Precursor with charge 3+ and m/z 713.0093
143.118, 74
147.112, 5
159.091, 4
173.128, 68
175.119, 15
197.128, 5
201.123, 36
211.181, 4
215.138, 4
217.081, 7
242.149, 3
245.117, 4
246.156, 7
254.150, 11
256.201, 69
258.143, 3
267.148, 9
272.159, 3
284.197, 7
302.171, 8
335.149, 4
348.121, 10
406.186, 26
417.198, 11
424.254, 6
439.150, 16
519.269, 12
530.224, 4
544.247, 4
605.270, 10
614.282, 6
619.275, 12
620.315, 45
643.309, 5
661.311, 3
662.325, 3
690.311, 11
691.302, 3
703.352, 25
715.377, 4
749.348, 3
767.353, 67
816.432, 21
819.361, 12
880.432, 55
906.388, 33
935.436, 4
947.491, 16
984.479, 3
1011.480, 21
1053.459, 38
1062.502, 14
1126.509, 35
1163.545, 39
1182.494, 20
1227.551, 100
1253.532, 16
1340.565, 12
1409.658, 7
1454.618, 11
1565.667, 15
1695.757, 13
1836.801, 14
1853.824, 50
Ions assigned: a_1 at 143.118; y_1 at 175.119; IGT-H2O internal at 254.150; a_2 at 256.201; IGT internal at 272.159; b_2 at 284.197; y_2 at 335.149; b_4-H2O at 424.254; y_4 at 619.275; y_5 at 690.311; y_6 at 819.361; y_7 at 906.388; y_8 at 1053.459; y_9 at 1182.494; y_10 at 1253.532; y_11 at 1340.565; y_12 at 1454.618; y_13-NH3 at 1565.667; y_14 at 1695.757; y_16-NH3 at 1836.801; y_16 at 1853.824
Leading candidate: [Carbamidomethyl]-IIGTLQNSAEFSEAFHC[Carbamidomethyl]R
Conf.: 0.65
Observed mass: 2136.006 Da

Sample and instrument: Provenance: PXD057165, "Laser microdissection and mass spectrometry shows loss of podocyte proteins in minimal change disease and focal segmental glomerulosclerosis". organism=Homo sapiens. Conditions of this sample: material: kidney glomeruli (laser-microdissected, FFPE biopsy); clinical group: control (time zero kidney transplant). Digestion was done with trypsin. Spectra were acquired on Q Exactive.